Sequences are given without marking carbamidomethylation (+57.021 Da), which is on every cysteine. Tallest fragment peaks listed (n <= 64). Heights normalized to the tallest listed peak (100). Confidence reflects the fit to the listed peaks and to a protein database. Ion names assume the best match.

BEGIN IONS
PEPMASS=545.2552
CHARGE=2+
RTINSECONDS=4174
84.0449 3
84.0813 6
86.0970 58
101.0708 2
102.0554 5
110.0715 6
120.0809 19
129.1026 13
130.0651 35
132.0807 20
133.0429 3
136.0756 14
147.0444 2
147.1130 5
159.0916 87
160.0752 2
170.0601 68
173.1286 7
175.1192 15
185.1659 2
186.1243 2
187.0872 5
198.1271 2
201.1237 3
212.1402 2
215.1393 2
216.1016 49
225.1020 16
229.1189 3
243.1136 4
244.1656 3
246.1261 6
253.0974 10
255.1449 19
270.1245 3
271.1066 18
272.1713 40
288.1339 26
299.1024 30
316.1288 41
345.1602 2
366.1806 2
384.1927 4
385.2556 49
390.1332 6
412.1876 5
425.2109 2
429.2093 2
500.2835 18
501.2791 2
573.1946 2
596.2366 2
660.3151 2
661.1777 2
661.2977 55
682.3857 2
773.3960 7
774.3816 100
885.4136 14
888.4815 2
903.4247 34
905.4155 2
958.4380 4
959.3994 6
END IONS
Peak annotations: none made
ID: no reliable match
Observed mass: 1088.496 Da

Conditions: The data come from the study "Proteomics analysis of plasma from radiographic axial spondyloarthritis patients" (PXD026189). The sample material stems from Homo sapiens. Conditions of this sample: material: depleted plasma; treatment: adalimumab; clinical group: axial spondyloarthritis, non-responder. Enzyme: trypsin. For these measurements the instrument was Q Exactive HF.